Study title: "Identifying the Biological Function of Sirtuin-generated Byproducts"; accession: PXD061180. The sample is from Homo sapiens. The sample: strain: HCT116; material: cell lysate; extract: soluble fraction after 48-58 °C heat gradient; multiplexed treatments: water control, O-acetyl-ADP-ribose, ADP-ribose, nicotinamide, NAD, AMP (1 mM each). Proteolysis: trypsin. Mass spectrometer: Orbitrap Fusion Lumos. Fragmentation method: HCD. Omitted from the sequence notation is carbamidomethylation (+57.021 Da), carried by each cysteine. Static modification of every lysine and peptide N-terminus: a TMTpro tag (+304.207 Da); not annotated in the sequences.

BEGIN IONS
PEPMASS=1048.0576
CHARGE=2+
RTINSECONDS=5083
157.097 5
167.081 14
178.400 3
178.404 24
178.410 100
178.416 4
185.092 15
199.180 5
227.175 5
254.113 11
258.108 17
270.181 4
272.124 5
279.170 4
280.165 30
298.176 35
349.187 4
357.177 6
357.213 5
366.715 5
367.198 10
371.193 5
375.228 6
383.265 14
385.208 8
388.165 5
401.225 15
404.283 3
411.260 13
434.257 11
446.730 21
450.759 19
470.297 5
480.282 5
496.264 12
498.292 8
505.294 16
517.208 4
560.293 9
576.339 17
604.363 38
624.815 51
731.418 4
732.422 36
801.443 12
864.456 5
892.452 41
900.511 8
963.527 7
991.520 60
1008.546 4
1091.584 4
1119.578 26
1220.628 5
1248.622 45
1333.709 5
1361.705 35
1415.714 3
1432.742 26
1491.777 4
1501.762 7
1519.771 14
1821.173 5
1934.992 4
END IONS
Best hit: EAVQCVQELASPSLLF
Confidence in the match: confident
Elemental formula: C87[13C]7H152N20[15N]2O29S | Error: +0.7 ppm | Share of listed intensity explained: 62% | Bonds covered: 12 of 15 | Protein match: Eukaryotic translation initiation factor 4 gamma 1 (EIF4G1, Q04637) | Position in protein: 1261-1276 | Order taken from the database: P12-L14, L15-F16
Assignments: 157.10 is int. SP-CO; 167.08 is int. SP-H2O; 185.09 is int. SP; 199.18 is int. LL-CO; 227.18 is int. LL; 254.11 is int. SPS-H2O; 258.11 is int. QE; 272.12 is int. SPS; 279.17 is y2; 280.17 is int. PSL-H2O; 298.18 is int. PSL; 357.18 is int. VQE; 371.19 is int. QEL; 385.21 is int. SPSL; 388.17 is int. VQC; 411.26 is int. PSLL; 434.26 is b1; 505.29 is b2; 517.21 is int. CVQE; 576.34 is y5; 604.36 is b3; 732.42 is b4; 864.46 is a5; 892.45 is b5; 963.53 is a6; 991.52 is b6; 1091.58 is a7; 1119.58 is b7; 1220.63 is a8; 1248.62 is b8; 1333.71 is a9; 1361.71 is b9; 1415.71 is b10-NH3; 1432.74 is b10; 1491.78 is a11; 1501.76 is b11-H2O; 1519.77 is b11